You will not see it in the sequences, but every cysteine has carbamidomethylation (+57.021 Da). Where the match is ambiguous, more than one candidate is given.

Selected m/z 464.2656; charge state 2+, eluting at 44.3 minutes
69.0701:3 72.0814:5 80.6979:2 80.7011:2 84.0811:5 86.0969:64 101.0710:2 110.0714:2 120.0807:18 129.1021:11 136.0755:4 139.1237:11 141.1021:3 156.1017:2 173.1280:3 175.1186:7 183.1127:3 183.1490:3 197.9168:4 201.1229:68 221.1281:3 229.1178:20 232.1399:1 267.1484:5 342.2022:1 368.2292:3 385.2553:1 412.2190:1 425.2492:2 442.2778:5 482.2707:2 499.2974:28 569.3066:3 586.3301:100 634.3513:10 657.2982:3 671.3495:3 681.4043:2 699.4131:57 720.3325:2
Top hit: DIISGGPIR [almost certain]
Monoisotopic mass: 926.5185 Da
Bond coverage: 6 of 8
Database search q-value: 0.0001
Source protein: Dipeptidyl peptidase 3 (G4VG40)
Residues: 465-473
Taxon: Schistosoma mansoni
Precursor neutral mass: 926.517 Da
Fragment ions:
69.0701 3 ?
72.0814 5 ?
80.6979 2 ?
80.7011 2 ?
84.0811 5 ?
86.0969 64 imm L/I
101.0710 2 ?
110.0714 2 ?
120.0807 18 ?
129.1021 11 ?
136.0755 4 ?
139.1237 11 ?
141.1021 3 ?
156.1017 2 ?
173.1280 3 ?
175.1186 7 y_1
183.1127 3 ?
183.1490 3 ?
197.9168 4 ?
201.1229 68 a_2
221.1281 3 ?
229.1178 20 b_2
232.1399 1 ?
267.1484 5 ?
342.2022 1 b_3
368.2292 3 y_3-NH3
385.2553 1 y_3
412.2190 1 ?
425.2492 2 y_4-NH3
442.2778 5 y_4
482.2707 2 y_5-NH3
499.2974 28 y_5
569.3066 3 y_6-NH3
586.3301 100 y_6
634.3513 10 ?
657.2982 3 ?
671.3495 3 ?
681.4043 2 y_7-H2O
699.4131 57 y_7
720.3325 2 ?

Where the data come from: Taxon: Schistosoma mansoni. The sample: material: esophageal fragment of adult worm; time: adult, 45 days after mouse infection. Digestion enzyme: trypsin. Instrument for these spectra: Q Exactive HF.